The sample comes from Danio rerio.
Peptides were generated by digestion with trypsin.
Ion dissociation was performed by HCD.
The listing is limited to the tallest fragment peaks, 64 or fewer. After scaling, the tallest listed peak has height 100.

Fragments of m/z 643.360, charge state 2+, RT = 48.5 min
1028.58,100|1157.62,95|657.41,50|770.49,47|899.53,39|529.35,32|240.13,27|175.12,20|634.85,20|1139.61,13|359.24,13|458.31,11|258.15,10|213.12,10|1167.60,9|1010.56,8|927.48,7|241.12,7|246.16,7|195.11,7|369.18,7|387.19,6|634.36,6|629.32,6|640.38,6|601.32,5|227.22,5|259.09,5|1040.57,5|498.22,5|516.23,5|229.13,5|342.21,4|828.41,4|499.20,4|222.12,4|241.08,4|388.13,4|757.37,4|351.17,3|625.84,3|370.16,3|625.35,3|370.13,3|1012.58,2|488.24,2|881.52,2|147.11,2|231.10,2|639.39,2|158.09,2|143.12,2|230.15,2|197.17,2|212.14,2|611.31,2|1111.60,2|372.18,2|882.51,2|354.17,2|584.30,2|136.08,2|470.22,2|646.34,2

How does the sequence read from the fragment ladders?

A precursor at m/z 643.360 with charge 2+ means a neutral mass of 1284.705 Da.

For the y series, read from the C-terminus and start from water plus a proton (19.018):
y1 175.12: +156.10 = R
y2 246.16: +71.04 = A
y3 359.24: +113.08 = L/I
y4 458.31: +99.07 = V
y5 529.35: +71.04 = A
y6 657.41: +128.06 = Q
y7 770.49: +113.08 = L/I
y8 899.53: +129.04 = E
y9 1028.58: +129.05 = E
y10 1157.62: +129.04 = E
Delta (MH+ - last y): 128.09 = K

b fragments, read from the N-terminus, starting with one proton (1.007):
b2 258.15: +257.14 = maybe E + K, or R + T; order not shown
b3 387.19: +129.04 = E
b4 516.23: +129.04 = E
b5 629.32: +113.09 = L/I
b6 757.37: +128.05 = Q
b7 828.41: +71.04 = A
b8 927.48: +99.07 = V
b9 1040.57: +113.09 = L/I
b10 1111.60: +71.03 = A
From: last b ion; to: whole peptide (MH+ - H2O); difference: 156.10 = R

KEEELQAVLAR is the matched peptide, and its calculated mass is 1284.704 Da. The ladders do not distinguish L from I.

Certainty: almost certain
Marked peaks:
158.09: y1-NH3
175.12: y1
229.13: y2-NH3
230.15: a2
231.10: internal EE-CO
240.13: b2-H2O
241.08: internal EE-H2O
241.12: b2-NH3
246.16: y2
258.15: b2
259.09: internal EE
342.21: y3-NH3
354.17: internal EEL-H2O
359.24: y3
369.18: b3-H2O
372.18: internal EEL
387.19: b3
388.13: internal EEE
458.31: y4
488.24: a4
498.22: b4-H2O
499.20: b4-NH3
516.23: b4
529.35: y5
601.32: a5
611.31: b5-H2O
629.32: b5
634.36: precursor-H2O 2+
634.85: precursor-NH3 2+
640.38: y6-NH3
657.41: y6
757.37: b6
770.49: y7
828.41: b7
881.52: y8-H2O
882.51: y8-NH3
899.53: y8
927.48: b8
1010.56: y9-H2O
1028.58: y9
1040.57: b9
1111.60: b10
1139.61: y10-H2O
1157.62: y10